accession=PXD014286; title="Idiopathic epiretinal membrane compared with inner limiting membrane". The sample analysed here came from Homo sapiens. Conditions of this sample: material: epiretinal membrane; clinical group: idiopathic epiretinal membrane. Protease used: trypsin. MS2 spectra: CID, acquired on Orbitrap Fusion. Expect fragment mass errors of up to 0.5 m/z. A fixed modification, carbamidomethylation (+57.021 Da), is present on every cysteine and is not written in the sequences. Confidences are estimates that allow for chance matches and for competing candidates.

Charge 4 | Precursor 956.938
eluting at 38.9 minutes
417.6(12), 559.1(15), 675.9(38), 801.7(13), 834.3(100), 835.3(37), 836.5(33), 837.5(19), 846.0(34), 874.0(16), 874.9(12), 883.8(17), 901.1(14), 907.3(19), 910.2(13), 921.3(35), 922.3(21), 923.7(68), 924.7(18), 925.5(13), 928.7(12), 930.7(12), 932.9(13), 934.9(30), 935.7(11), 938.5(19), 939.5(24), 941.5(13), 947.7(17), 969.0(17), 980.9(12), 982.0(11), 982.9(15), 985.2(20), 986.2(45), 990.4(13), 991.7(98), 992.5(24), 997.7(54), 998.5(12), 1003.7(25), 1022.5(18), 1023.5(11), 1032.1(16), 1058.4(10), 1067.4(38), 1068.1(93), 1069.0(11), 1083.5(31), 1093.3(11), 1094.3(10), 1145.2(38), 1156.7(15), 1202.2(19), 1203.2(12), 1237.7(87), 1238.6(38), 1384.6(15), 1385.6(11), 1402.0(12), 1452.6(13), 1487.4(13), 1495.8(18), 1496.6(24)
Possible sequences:
- LSAHTHTLSLTDINELVCGAPGDAPCATSPCGGAGCR isolated at M+1 (75%)
Fragment ions:
834.3 → y8
1237.7 → b24^2 or y36^3
923.7 → b17^2
997.7 → b29^3
675.9 → y13^2
1067.4 → b20^2
835.3 → y8 iso1
921.3 → y9
846.0 → y17^2
1083.5 → b31^3
934.9 → b27^3
1003.7 → b18^2
922.3 → y9 iso1
1202.2 → b23^2
1495.8 → b29^2
1022.5 → y10
1032.1 → b19^2
874.0 → b16^2
1452.6 → b28^2
910.2 → y19^2
1402.0 → b27^2
1023.5 → y10 iso1
1093.3 → y11